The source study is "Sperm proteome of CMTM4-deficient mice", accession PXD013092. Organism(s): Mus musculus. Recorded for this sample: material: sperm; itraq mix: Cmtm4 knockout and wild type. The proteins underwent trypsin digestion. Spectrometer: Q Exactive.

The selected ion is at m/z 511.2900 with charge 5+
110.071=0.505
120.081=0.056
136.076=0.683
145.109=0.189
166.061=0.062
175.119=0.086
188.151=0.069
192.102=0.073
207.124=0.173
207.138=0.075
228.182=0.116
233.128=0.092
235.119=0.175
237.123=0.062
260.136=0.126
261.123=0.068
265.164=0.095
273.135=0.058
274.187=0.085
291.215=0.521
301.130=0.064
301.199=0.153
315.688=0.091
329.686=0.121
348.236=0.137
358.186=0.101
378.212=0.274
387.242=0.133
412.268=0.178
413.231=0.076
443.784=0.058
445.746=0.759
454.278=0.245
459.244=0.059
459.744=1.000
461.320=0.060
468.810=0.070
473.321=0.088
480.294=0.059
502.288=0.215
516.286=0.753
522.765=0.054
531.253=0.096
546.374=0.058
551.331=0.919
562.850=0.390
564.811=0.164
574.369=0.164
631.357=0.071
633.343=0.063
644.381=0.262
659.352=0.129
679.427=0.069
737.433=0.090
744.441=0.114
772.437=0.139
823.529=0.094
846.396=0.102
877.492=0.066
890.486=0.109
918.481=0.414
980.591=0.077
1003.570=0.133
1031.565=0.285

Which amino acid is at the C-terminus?
K (lysine).

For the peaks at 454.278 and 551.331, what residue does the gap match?
The residue matching the gap of 97.053 is proline (P), residue mass 97.053.

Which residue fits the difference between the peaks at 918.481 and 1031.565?
For a gap of 113.084, the match is leucine or isoleucine (L/I), with residue mass 113.084.

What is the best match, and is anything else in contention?
(itraq4)-DLREPYIPHYTSLK(itraq4)PYK(itraq4) (99%)

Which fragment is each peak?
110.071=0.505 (imm H)
120.081=0.056 (n/a)
136.076=0.683 (imm Y)
145.109=0.189 (cleaved tag)
166.061=0.062 (n/a)
175.119=0.086 (n/a)
188.151=0.069 (n/a)
192.102=0.073 (n/a)
207.124=0.173 (int PH-CO)
207.138=0.075 (n/a)
228.182=0.116 (n/a)
233.128=0.092 (int PY-CO)
235.119=0.175 (int PH)
237.123=0.062 (n/a)
260.136=0.126 (b(1))
261.123=0.068 (int PY)
265.164=0.095 (b(3)++)
273.135=0.058 (int HY-CO)
274.187=0.085 (y(1)-NH3)
291.215=0.521 (y(1))
301.130=0.064 (int HY)
301.199=0.153 (n/a)
315.688=0.091 (n/a)
329.686=0.121 (b(4)++)
348.236=0.137 (n/a)
358.186=0.101 (n/a)
378.212=0.274 (b(5)++)
387.242=0.133 (n/a)
412.268=0.178 (y(4)++)
413.231=0.076 (n/a)
443.784=0.058 (n/a)
445.746=0.759 (n/a)
454.278=0.245 (y(2))
459.244=0.059 (n/a)
459.744=1.000 (b(6)++)
461.320=0.060 (n/a)
468.810=0.070 (y(5)++)
473.321=0.088 (int SLK(itraq4))
480.294=0.059 (n/a)
502.288=0.215 (n/a)
516.286=0.753 (b(7)++)
522.765=0.054 (n/a)
531.253=0.096 (n/a)
546.374=0.058 (n/a)
551.331=0.919 (y(3))
562.850=0.390 (y(7)++)
564.811=0.164 (b(8)++)
574.369=0.164 (int TSLK(itraq4))
631.357=0.071 (n/a)
633.343=0.063 (b(9)++)
644.381=0.262 (y(8)++)
659.352=0.129 (n/a)
679.427=0.069 (n/a)
737.433=0.090 (n/a)
744.441=0.114 (n/a)
772.437=0.139 (n/a)
823.529=0.094 (y(4))
846.396=0.102 (n/a)
877.492=0.066 (n/a)
890.486=0.109 (a(6))
918.481=0.414 (b(6))
980.591=0.077 (n/a)
1003.570=0.133 (a(7))
1031.565=0.285 (b(7))

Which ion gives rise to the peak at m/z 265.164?
That's b(3)++ at m/z 265.164, in other words the first 3 residues (DLR), charge 2+.

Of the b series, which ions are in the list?
b1, b3, b4, b5, b6, b7, b8 and b9.

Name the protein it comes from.
Ciliary microtubule inner protein 2A (Cimip2a, Q9D4K5), residues 80 to 96.

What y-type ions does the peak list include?
y1, y2, y3, y4, y5, y7 and y8.